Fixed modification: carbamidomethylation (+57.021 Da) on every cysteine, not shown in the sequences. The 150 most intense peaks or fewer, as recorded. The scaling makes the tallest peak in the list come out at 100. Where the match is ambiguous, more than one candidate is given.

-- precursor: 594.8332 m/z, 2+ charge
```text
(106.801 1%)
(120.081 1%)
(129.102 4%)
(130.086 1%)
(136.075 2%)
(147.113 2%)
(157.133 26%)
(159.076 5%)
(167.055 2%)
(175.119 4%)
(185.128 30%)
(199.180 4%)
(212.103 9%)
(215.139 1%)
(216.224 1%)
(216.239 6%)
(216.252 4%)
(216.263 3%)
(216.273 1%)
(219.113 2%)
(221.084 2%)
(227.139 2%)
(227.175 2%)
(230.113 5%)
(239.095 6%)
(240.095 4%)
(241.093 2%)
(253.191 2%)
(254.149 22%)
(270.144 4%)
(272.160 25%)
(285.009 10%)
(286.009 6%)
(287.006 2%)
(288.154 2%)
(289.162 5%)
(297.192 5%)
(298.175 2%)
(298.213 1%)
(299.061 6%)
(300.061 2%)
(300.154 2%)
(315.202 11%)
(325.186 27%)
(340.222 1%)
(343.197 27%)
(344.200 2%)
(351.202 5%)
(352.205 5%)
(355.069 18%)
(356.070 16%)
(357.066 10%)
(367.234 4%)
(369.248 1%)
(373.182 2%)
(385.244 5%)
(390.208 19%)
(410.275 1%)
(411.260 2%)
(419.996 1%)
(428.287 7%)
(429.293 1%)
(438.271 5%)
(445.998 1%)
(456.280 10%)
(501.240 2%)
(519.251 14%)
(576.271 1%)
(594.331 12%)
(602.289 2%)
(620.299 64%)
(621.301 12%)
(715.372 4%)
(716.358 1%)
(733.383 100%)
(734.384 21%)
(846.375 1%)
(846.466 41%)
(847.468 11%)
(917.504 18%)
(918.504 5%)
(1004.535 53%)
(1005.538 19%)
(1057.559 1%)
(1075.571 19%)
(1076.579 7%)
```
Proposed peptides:
#1 IASAIITETGGR: 0.99
Calculated mass: 1187.6510 Da | Mass error: +0.7 ppm | Cleavages seen: 10 of 11 | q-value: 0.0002 | Neutral mass: 1187.652 Da | Order not shown by the fragments: none
Annotated peaks: a2 (157.133) | AS internal (159.076) | y1 (175.119) | b2 (185.128) | II-CO internal (199.180) | ASA-H2O internal (212.103) | IT internal (215.139) | II internal (227.175) | ASA internal (230.113) | b3-H2O (254.149) | b3 (272.160) | y3 (289.162) | AII internal (298.213) | a4 (315.202) | b4-H2O (325.186) | b4 (343.197) | b4 iso1 (344.200) | y4-NH3 (373.182) | SAII internal (385.244) | y4 (390.208) | a5 (428.287) | a5 iso1 (429.293) | b5-H2O (438.271) | b5 (456.280) | y5-H2O (501.240) | y5 (519.251) | y6-H2O (602.289) | y6 (620.299) | y6 iso1 (621.301) | y7-H2O (715.372) | y7-NH3 (716.358) | y7 (733.383) | y7 iso1 (734.384) | y8 (846.466) | y8 iso1 (847.468) | y9 (917.504) | y9 iso1 (918.504) | y10 (1004.535) | y10 iso1 (1005.538) | y11-H2O (1057.559) | y11 (1075.571) | y11 iso1 (1076.579)

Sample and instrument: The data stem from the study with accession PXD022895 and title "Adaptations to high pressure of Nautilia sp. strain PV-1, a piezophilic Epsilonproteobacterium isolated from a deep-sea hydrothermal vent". The sample was obtained from Nautilia sp. PV-1. Conditions of this sample: strain: PV-1; material: cells; genome: NZ_CP026530. For digestion, trypsin was used. Spectra from Q Exactive HF.